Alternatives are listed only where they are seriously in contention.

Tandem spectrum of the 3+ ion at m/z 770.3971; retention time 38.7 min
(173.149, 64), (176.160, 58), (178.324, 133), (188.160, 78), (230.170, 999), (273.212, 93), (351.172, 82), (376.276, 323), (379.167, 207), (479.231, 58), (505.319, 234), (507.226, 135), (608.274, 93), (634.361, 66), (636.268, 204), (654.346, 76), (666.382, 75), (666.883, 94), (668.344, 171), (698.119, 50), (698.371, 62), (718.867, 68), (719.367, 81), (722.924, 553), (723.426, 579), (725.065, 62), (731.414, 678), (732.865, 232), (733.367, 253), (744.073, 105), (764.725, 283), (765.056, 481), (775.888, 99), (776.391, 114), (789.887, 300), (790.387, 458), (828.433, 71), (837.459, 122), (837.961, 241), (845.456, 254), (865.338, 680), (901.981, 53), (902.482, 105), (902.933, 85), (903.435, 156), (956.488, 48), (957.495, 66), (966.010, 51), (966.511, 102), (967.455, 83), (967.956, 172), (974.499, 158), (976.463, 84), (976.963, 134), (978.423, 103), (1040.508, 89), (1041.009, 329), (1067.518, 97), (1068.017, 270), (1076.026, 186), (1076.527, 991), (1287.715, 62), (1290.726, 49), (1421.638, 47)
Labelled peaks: y1 +K[TMT6plex] (376.276), y2 +E (505.319), y3 +E (634.361), y4 +P (731.414), y5 +N (845.456), y6 +E (974.499), y7(2+) +K[TMT6plex] (666.382), y8(2+) +I (722.924), y11(2+) +GGD (837.459), y12(2+) +E (901.981), y13(2+) +Q (966.010), b1 +[TMT6plex]-C[Methylthio] (379.167), b2 +Q (507.226), b3 +E (636.268), b6 +GGD (865.338), b7 +I (978.423), b8(2+) +K[TMT6plex] (668.344), b9(2+) +E (732.865), b10(2+) +N (789.887), b12(2+) +PE (902.933), b13(2+) +E (967.455), y5-NH3 (828.433), y6-H2O (956.488), y13-NH3(2+) (957.495), a1 (351.172), a2 (479.231), a3 (608.274), prec-NH3(3+) (764.725), tag ion (230.170), y7(2+)+i (666.883), y8(2+)+i (723.426), b9(2+)+i (733.367), prec-NH3(3+)+i (765.056), b10(2+)+i (790.387), y11(2+)+i (837.961), y12(2+)+i (902.482), b12(2+)+i (903.435), y13(2+)+i (966.511), b13(2+)+i (967.956)
Leading candidate: [TMT6plex]-C[Methylthio]QEGGDIK[TMT6plex]ENPEEK[TMT6plex]
ID confidence: confident, 99%
Not ruled out: nothing close
Mods: a TMT 6/10/11-plex tag on the N-terminus, methylthio (MMTS) blocking on C1, a TMT 6/10/11-plex tag on K8 and a TMT 6/10/11-plex tag on K14
Chemical formula: C88[13C]12H164N21[15N]3O33S2
Calculated mass: 2308.1648 Da
Explained intensity: 72%
Measured neutral mass: 2308.169 Da

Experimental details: In terms of species, the sample is from Mus musculus. Sample details: strain: C57BL/6J; material: quadriceps muscle; extract: TiO2 phosphopeptide enrichment (acetyl-lysine flow-through); sex: male; mixed groups: young, aged, aged + Corylin, pooled reference. Protease used: trypsin. Acquisition was done on Orbitrap Fusion Lumos.